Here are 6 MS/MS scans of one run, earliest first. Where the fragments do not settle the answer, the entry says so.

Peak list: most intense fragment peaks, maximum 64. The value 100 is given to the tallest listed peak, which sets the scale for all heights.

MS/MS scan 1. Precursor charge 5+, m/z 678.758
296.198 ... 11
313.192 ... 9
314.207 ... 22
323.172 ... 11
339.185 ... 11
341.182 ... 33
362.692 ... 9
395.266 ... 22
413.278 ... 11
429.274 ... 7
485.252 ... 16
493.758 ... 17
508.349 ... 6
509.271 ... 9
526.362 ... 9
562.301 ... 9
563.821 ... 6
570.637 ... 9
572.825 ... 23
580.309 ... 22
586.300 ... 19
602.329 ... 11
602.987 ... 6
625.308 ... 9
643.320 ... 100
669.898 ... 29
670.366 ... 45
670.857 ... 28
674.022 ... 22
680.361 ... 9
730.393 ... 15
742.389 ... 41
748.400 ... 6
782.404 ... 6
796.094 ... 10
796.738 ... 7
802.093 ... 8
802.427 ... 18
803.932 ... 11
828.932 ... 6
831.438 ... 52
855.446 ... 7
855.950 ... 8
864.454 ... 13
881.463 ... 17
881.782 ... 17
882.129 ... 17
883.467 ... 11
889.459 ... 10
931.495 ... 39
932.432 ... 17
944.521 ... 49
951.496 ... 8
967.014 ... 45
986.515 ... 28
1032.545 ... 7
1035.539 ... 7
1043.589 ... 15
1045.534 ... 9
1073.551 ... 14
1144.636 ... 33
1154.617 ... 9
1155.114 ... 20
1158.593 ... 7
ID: PAATPAAPAPAAEKPVEKPGHQVTSPFVGTFYR
Confidence: 90%
Not ruled out: none
Modified residues: none | Protein: Biotin carboxyl carrier protein of acetyl-CoA carboxylase (accB, Q1D0B8) | Location: 102-134
Assignments:
296.198 ... 11 <?>
313.192 ... 9 <?>
314.207 ... 22 <?>
323.172 ... 11 <b4-H2O>
339.185 ... 11 <?>
341.182 ... 33 <b4>
362.692 ... 9 <y6-H2O^2>
395.266 ... 22 <?>
413.278 ... 11 <?>
429.274 ... 7 <?>
485.252 ... 16 <y3>
493.758 ... 17 <y8^2>
508.349 ... 6 <?>
509.271 ... 9 <b6>
526.362 ... 9 <?>
562.301 ... 9 <b7-H2O>
563.821 ... 6 <?>
570.637 ... 9 <?>
572.825 ... 23 <?>
580.309 ... 22 <b7>
586.300 ... 19 <y4>
602.329 ... 11 <?>
602.987 ... 6 <?>
625.308 ... 9 <y5-H2O>
643.320 ... 100 <y5>
669.898 ... 29 <?>
670.366 ... 45 <?>
670.857 ... 28 <?>
674.022 ... 22 <?>
680.361 ... 9 <?>
730.393 ... 15 <b9-H2O>
742.389 ... 41 <y6>
748.400 ... 6 <b9>
782.404 ... 6 <?>
796.094 ... 10 <?>
796.738 ... 7 <?>
802.093 ... 8 <b25^3>
802.427 ... 18 <b25^3 M+1>
803.932 ... 11 <?>
828.932 ... 6 <?>
831.438 ... 52 <?>
855.446 ... 7 <?>
855.950 ... 8 <?>
864.454 ... 13 <?>
881.463 ... 17 <y24^3>
881.782 ... 17 <?>
882.129 ... 17 <?>
883.467 ... 11 <b27^3>
889.459 ... 10 <y7>
931.495 ... 39 <?>
932.432 ... 17 <?>
944.521 ... 49 <?>
951.496 ... 8 <?>
967.014 ... 45 <?>
986.515 ... 28 <y8>
1032.545 ... 7 <?>
1035.539 ... 7 <?>
1043.589 ... 15 <?>
1045.534 ... 9 <?>
1073.551 ... 14 <y9>
1144.636 ... 33 <?>
1154.617 ... 9 <?>
1155.114 ... 20 <?>
1158.593 ... 7 <?>

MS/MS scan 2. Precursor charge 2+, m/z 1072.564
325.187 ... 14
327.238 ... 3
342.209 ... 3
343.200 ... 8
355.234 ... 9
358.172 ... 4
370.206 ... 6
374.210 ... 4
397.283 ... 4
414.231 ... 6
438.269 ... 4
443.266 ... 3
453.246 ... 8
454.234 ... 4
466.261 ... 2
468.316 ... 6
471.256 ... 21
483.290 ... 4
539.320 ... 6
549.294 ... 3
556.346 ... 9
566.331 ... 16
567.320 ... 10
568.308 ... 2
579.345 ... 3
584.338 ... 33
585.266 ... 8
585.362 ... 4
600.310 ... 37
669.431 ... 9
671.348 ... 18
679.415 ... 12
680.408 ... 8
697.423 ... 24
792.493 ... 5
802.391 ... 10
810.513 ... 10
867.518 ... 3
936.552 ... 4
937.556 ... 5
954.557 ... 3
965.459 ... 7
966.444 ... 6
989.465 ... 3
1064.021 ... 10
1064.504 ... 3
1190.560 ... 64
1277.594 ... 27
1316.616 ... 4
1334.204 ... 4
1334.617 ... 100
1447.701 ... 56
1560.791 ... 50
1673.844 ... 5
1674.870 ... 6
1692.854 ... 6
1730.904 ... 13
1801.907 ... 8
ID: ITQAGIILGSPQYMAPEQAR
Confidence: 99%
Not ruled out: none
Modified residues: none
Assignments:
325.187 ... 14 <b3-H2O>
327.238 ... 3 <?>
342.209 ... 3 <?>
343.200 ... 8 <b3>
355.234 ... 9 <int AGII>
358.172 ... 4 <int TQAG>
370.206 ... 6 <int QAGI>
374.210 ... 4 <y3>
397.283 ... 4 <int GIIL>
414.231 ... 6 <b4>
438.269 ... 4 <?>
443.266 ... 3 <?>
453.246 ... 8 <b5-H2O>
454.234 ... 4 <b5-NH3>
466.261 ... 2 <?>
468.316 ... 6 <?>
471.256 ... 21 <b5>
483.290 ... 4 <?>
539.320 ... 6 <?>
549.294 ... 3 <?>
556.346 ... 9 <a6>
566.331 ... 16 <b6-H2O>
567.320 ... 10 <b6-NH3>
568.308 ... 2 <?>
579.345 ... 3 <?>
584.338 ... 33 <b6>
585.266 ... 8 <?>
585.362 ... 4 <?>
600.310 ... 37 <y5>
669.431 ... 9 <a7>
671.348 ... 18 <y6>
679.415 ... 12 <b7-H2O>
680.408 ... 8 <b7-NH3>
697.423 ... 24 <b7>
792.493 ... 5 <b8-H2O>
802.391 ... 10 <y7>
810.513 ... 10 <b8>
867.518 ... 3 <b9>
936.552 ... 4 <b10-H2O>
937.556 ... 5 <?>
954.557 ... 3 <b10>
965.459 ... 7 <y8>
966.444 ... 6 <?>
989.465 ... 3 <?>
1064.021 ... 10 <?>
1064.504 ... 3 <?>
1190.560 ... 64 <y10>
1277.594 ... 27 <y11>
1316.616 ... 4 <y12-H2O>
1334.204 ... 4 <?>
1334.617 ... 100 <y12>
1447.701 ... 56 <y13>
1560.791 ... 50 <y14>
1673.844 ... 5 <y15>
1674.870 ... 6 <?>
1692.854 ... 6 <?>
1730.904 ... 13 <y16>
1801.907 ... 8 <y17>

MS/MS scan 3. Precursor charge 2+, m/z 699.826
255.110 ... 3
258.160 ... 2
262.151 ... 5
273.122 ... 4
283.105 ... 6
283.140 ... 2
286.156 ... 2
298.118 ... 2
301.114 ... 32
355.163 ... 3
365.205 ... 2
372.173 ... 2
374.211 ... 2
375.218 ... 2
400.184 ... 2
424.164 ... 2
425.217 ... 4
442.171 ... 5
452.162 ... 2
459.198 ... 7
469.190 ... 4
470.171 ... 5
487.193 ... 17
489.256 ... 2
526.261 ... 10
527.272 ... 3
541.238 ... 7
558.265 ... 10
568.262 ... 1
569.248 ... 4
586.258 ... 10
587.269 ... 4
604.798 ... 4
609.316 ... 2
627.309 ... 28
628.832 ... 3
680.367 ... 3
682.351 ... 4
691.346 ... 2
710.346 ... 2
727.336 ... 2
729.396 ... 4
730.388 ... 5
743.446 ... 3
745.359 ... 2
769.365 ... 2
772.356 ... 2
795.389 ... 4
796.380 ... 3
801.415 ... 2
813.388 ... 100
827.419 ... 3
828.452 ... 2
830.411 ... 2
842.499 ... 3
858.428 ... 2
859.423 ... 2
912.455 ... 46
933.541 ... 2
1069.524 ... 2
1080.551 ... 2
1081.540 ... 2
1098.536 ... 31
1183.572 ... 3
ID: N[+0.9840]GQWVWTTYSR
Confidence: 98%
Not ruled out: none
Modified residues: deamidation on N1
Assignments:
255.110 ... 3 <?>
258.160 ... 2 <int WV-CO>
262.151 ... 5 <y2>
273.122 ... 4 <a3>
283.105 ... 6 <b3-H2O>
283.140 ... 2 <?>
286.156 ... 2 <int WV>
298.118 ... 2 <?>
301.114 ... 32 <b3>
355.163 ... 3 <?>
365.205 ... 2 <?>
372.173 ... 2 <?>
374.211 ... 2 <?>
375.218 ... 2 <?>
400.184 ... 2 <?>
424.164 ... 2 <?>
425.217 ... 4 <y3>
442.171 ... 5 <?>
452.162 ... 2 <?>
459.198 ... 7 <a4>
469.190 ... 4 <?>
470.171 ... 5 <b4-NH3>
487.193 ... 17 <b4>
489.256 ... 2 <?>
526.261 ... 10 <y4>
527.272 ... 3 <?>
541.238 ... 7 <?>
558.265 ... 10 <a5>
568.262 ... 1 <?>
569.248 ... 4 <?>
586.258 ... 10 <b5>
587.269 ... 4 <?>
604.798 ... 4 <y9-H2O^2>
609.316 ... 2 <?>
627.309 ... 28 <y5>
628.832 ... 3 <?>
680.367 ... 3 <?>
682.351 ... 4 <?>
691.346 ... 2 <?>
710.346 ... 2 <?>
727.336 ... 2 <?>
729.396 ... 4 <?>
730.388 ... 5 <?>
743.446 ... 3 <?>
745.359 ... 2 <?>
769.365 ... 2 <?>
772.356 ... 2 <?>
795.389 ... 4 <?>
796.380 ... 3 <?>
801.415 ... 2 <?>
813.388 ... 100 <y6>
827.419 ... 3 <?>
828.452 ... 2 <?>
830.411 ... 2 <?>
842.499 ... 3 <?>
858.428 ... 2 <?>
859.423 ... 2 <?>
912.455 ... 46 <y7>
933.541 ... 2 <?>
1069.524 ... 2 <?>
1080.551 ... 2 <?>
1081.540 ... 2 <?>
1098.536 ... 31 <y8>
1183.572 ... 3 <?>

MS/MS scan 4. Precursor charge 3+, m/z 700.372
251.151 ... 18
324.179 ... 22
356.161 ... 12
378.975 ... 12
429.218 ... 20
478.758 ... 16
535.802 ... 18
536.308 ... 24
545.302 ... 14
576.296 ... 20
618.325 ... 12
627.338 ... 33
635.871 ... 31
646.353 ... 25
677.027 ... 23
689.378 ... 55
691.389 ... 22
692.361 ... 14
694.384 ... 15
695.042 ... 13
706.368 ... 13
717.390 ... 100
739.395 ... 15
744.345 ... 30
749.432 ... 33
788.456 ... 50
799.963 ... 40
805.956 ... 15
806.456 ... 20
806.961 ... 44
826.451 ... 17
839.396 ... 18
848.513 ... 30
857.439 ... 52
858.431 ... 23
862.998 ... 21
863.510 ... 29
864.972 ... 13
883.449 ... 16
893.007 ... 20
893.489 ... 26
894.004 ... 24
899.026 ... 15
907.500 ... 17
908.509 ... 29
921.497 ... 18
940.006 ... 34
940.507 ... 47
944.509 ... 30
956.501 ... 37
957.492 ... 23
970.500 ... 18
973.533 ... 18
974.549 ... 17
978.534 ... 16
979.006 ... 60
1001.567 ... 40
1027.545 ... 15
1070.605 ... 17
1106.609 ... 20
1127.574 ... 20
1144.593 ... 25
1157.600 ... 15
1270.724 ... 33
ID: AAN[+0.9840]GGETVQGLVNVVLDKEGK
Confidence: 90%
Not ruled out: none
Modified residues: deamidation on N3
Assignments:
251.151 ... 18 <?>
324.179 ... 22 <?>
356.161 ... 12 <?>
378.975 ... 12 <?>
429.218 ... 20 <?>
478.758 ... 16 <?>
535.802 ... 18 <?>
536.308 ... 24 <?>
545.302 ... 14 <?>
576.296 ... 20 <y5>
618.325 ... 12 <?>
627.338 ... 33 <?>
635.871 ... 31 <y12^2>
646.353 ... 25 <?>
677.027 ... 23 <?>
689.378 ... 55 <y6>
691.389 ... 22 <y13-NH3^2>
692.361 ... 14 <?>
694.384 ... 15 <?>
695.042 ... 13 <?>
706.368 ... 13 <?>
717.390 ... 100 <?>
739.395 ... 15 <?>
744.345 ... 30 <?>
749.432 ... 33 <y14^2>
788.456 ... 50 <y7>
799.963 ... 40 <y15^2>
805.956 ... 15 <?>
806.456 ... 20 <?>
806.961 ... 44 <?>
826.451 ... 17 <?>
839.396 ... 18 <?>
848.513 ... 30 <?>
857.439 ... 52 <?>
858.431 ... 23 <?>
862.998 ... 21 <?>
863.510 ... 29 <?>
864.972 ... 13 <?>
883.449 ... 16 <?>
893.007 ... 20 <y17^2>
893.489 ... 26 <?>
894.004 ... 24 <?>
899.026 ... 15 <?>
907.500 ... 17 <?>
908.509 ... 29 <?>
921.497 ... 18 <y18^2>
940.006 ... 34 <?>
940.507 ... 47 <?>
944.509 ... 30 <?>
956.501 ... 37 <?>
957.492 ... 23 <?>
970.500 ... 18 <y19-NH3^2>
973.533 ... 18 <?>
974.549 ... 17 <?>
978.534 ... 16 <?>
979.006 ... 60 <y19^2>
1001.567 ... 40 <y9>
1027.545 ... 15 <?>
1070.605 ... 17 <?>
1106.609 ... 20 <?>
1127.574 ... 20 <?>
1144.593 ... 25 <?>
1157.600 ... 15 <?>
1270.724 ... 33 <y12>

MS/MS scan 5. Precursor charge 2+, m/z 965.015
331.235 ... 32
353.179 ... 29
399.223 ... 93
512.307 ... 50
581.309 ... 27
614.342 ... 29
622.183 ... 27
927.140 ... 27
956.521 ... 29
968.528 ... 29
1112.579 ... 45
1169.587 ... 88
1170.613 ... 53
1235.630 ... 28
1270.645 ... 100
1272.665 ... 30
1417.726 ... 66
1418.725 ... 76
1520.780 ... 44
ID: GLLDIFTGGSGPEK[+226.0776]ALK
Confidence: 40%
Not ruled out: none
Assignments:
331.235 ... 32 <y3>
353.179 ... 29 <?>
399.223 ... 93 <b4>
512.307 ... 50 <b5>
581.309 ... 27 <?>
614.342 ... 29 <?>
622.183 ... 27 <?>
927.140 ... 27 <?>
956.521 ... 29 <?>
968.528 ... 29 <y7>
1112.579 ... 45 <y9>
1169.587 ... 88 <y10>
1170.613 ... 53 <?>
1235.630 ... 28 <?>
1270.645 ... 100 <y11>
1272.665 ... 30 <?>
1417.726 ... 66 <y12>
1418.725 ... 76 <y12 M+1>
1520.780 ... 44 <?>

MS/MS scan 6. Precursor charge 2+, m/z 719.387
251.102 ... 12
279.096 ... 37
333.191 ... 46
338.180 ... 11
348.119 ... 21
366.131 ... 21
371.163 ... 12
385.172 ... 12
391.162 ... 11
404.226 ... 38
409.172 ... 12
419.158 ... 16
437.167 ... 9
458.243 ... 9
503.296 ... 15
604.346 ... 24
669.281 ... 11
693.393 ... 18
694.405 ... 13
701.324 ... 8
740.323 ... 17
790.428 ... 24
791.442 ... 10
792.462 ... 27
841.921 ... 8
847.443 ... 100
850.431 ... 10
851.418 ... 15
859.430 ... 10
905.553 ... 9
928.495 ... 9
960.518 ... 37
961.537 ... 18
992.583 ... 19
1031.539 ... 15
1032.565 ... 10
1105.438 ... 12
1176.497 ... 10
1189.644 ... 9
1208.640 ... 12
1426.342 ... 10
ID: DLSESLVELLYR via the M+1 peak
Confidence: 90%
Not ruled out: none
Modified residues: none
Assignments:
251.102 ... 12 <?>
279.096 ... 37 <?>
333.191 ... 46 <?>
338.180 ... 11 <y2>
348.119 ... 21 <?>
366.131 ... 21 <?>
371.163 ... 12 <?>
385.172 ... 12 <?>
391.162 ... 11 <?>
404.226 ... 38 <?>
409.172 ... 12 <?>
419.158 ... 16 <?>
437.167 ... 9 <?>
458.243 ... 9 <?>
503.296 ... 15 <?>
604.346 ... 24 <?>
669.281 ... 11 <?>
693.393 ... 18 <y5>
694.405 ... 13 <?>
701.324 ... 8 <?>
740.323 ... 17 <?>
790.428 ... 24 <?>
791.442 ... 10 <?>
792.462 ... 27 <y6>
841.921 ... 8 <?>
847.443 ... 100 <?>
850.431 ... 10 <?>
851.418 ... 15 <?>
859.430 ... 10 <?>
905.553 ... 9 <y7>
928.495 ... 9 <?>
960.518 ... 37 <?>
961.537 ... 18 <?>
992.583 ... 19 <y8>
1031.539 ... 15 <?>
1032.565 ... 10 <?>
1105.438 ... 12 <?>
1176.497 ... 10 <?>
1189.644 ... 9 <?>
1208.640 ... 12 <y10>
1426.342 ... 10 <?>

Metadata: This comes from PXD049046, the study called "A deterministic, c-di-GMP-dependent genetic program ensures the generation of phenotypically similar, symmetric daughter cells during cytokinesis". Source organism: Myxococcus xanthus. Experimental condition: material: cells; treatment: biotin 100 µM and cephalexin 35 µg/ml; time: 4 h; medium: 1% CTT liquid medium; extract: streptavidin enrichment of biotinylated proteins, on-bead tryptic digest. Enzyme used for proteolysis: trypsin. Fragmentation was carried out by HCD, with Orbitrap Exploris 480 as the instrument.